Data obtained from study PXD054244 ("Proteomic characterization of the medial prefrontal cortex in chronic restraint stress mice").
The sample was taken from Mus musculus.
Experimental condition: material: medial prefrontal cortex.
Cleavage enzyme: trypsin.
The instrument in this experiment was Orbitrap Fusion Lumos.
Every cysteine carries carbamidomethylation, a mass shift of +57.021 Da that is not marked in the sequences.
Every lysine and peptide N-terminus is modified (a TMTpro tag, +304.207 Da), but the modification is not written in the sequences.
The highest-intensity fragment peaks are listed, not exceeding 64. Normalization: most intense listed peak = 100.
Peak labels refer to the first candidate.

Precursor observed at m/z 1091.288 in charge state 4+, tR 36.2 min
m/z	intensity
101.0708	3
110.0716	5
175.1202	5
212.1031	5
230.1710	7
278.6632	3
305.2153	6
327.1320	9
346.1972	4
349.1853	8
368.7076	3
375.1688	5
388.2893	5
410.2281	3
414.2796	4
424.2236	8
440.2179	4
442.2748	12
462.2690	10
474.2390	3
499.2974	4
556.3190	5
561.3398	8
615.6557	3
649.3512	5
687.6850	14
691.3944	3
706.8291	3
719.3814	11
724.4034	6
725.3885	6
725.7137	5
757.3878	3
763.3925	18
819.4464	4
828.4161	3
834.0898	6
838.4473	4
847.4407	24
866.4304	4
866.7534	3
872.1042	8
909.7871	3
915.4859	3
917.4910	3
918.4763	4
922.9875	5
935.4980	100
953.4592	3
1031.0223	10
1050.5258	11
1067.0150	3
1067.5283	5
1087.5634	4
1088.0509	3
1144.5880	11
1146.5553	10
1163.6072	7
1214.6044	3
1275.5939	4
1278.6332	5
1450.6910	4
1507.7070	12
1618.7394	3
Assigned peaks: 175.1202 is y1, 349.1853 is y3, 462.2690 is y4, 561.3398 is y5, 724.4034 is y6, 838.4473 is y7, 935.4980 is y8, 1050.5258 is y9, 1163.6072 is y10, 1278.6332 is y11, 1450.6910 is y13, 1507.7070 is y14, 442.2748 is b1, 499.2974 is b2, 556.3190 is b3, 278.6632 is b3 2+, 719.3814 is b4, 847.4407 is b5, 424.2236 is b5 2+, 1146.5553 is b8, 1275.5939 is b9, 706.8291 is b10 2+, 922.9875 is b11 2+, 615.6557 is b11 3+, 1031.0223 is b13 2+, 687.6850 is b13 3+, 1087.5634 is b14 2+, 725.3885 is b14 3+, 1144.5880 is b15 2+, 763.3925 is b15 3+, 834.0898 is b17 3+, 872.1042 is b18 3+, 909.7871 is b19 3+, 917.4910 is y8-H2O, 918.4763 is y8-NH3, 1618.7394 is y15-NH3, 414.2796 is a1, 819.4464 is a5, 212.1031 is internal-NP, 327.1320 is internal-NPD, 375.1688 is internal-PNY, 440.2179 is internal-DLNP, 474.2390 is internal-PNYV, 101.0708 is immonium Q, 110.0716 is immonium H, 305.2153 is tag ion
Proposed peptide: HGGYQPSDEHKTDLNPDNLQGGDDLDPNYVLSSR (confidence 99%)
Molecular formula: C174[13C]14H287N49[15N]4O66
Calculated mass: 4361.1082 Da
Intensity explained: 86%
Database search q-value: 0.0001
Organism: Mus musculus
Order not shown by the fragments: P6-D8, T12-D13, P16-D17, G22-D23